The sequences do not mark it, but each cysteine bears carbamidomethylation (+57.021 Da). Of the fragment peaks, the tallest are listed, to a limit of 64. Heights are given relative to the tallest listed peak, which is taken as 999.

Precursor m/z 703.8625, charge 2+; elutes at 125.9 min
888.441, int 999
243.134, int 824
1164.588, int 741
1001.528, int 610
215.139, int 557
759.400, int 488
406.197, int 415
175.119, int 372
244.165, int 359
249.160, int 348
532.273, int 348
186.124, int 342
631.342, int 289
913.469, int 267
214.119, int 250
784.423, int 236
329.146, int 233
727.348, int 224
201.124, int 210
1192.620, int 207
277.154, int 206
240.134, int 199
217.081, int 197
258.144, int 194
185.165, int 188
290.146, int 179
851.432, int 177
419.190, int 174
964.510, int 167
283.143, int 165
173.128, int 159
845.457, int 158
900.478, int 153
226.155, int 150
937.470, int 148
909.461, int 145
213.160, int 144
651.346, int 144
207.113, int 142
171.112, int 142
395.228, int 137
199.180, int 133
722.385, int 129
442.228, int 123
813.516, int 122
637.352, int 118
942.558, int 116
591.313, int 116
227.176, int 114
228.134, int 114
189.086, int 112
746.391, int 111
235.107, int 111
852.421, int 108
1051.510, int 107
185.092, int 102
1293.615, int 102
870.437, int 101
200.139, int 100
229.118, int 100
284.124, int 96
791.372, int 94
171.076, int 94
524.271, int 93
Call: LEYLEQVIEDR (99%)
Elemental formula: C62H99N15O22; Precursor error: +1.1 ppm; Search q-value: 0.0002; From protein: CC-adding tRNA nucleotidyltransferase (aq_2158, O67911); Cleavage: one end was not made by the enzyme; Order not shown by the fragments: L1-E2
Fragment ions:
888.441, int 999 "y7"
243.134, int 824 "b2"
1164.588, int 741 "y9"
1001.528, int 610 "y8"
215.139, int 557 "a2"
759.400, int 488 "y6"
406.197, int 415 "b3"
175.119, int 372 "y1"
244.165, int 359 "n/a"
249.160, int 348 "YL-CO internal"
532.273, int 348 "y4"
186.124, int 342 "n/a"
631.342, int 289 "y5"
913.469, int 267 "n/a"
214.119, int 250 "n/a"
784.423, int 236 "n/a"
329.146, int 233 "n/a"
727.348, int 224 "n/a"
201.124, int 210 "n/a"
1192.620, int 207 "n/a"
277.154, int 206 "YL internal"
240.134, int 199 "n/a"
217.081, int 197 "n/a"
258.144, int 194 "n/a"
185.165, int 188 "VI-CO internal"
290.146, int 179 "y2"
851.432, int 177 "n/a"
419.190, int 174 "y3"
964.510, int 167 "n/a"
283.143, int 165 "n/a"
173.128, int 159 "n/a"
845.457, int 158 "n/a"
900.478, int 153 "n/a"
226.155, int 150 "n/a"
937.470, int 148 "n/a"
909.461, int 145 "n/a"
213.160, int 144 "VI internal"
651.346, int 144 "n/a"
207.113, int 142 "n/a"
171.112, int 142 "n/a"
395.228, int 137 "n/a"
199.180, int 133 "n/a"
722.385, int 129 "n/a"
442.228, int 123 "n/a"
813.516, int 122 "n/a"
637.352, int 118 "n/a"
942.558, int 116 "n/a"
591.313, int 116 "n/a"
227.176, int 114 "n/a"
228.134, int 114 "QV internal"
189.086, int 112 "n/a"
746.391, int 111 "n/a"
235.107, int 111 "n/a"
852.421, int 108 "n/a"
1051.510, int 107 "n/a"
185.092, int 102 "n/a"
1293.615, int 102 "n/a"
870.437, int 101 "y7-H2O"
200.139, int 100 "QV-CO internal"
229.118, int 100 "n/a"
284.124, int 96 "n/a"
791.372, int 94 "n/a"
171.076, int 94 "n/a"
524.271, int 93 "n/a"

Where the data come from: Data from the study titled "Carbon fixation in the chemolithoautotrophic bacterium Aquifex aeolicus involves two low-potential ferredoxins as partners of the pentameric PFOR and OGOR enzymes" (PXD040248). The biological source of the sample is Aquifex aeolicus. Recorded for this sample: strain: VF5; material: cells; medium: SME mineral medium with thiosulfate under H2/CO2; time: late exponential phase; extract: total protein extract (5% SDS), S-Trap digestion. Proteins were cut into peptides with trypsin. Instrument and fragmentation method: Q Exactive, HCD.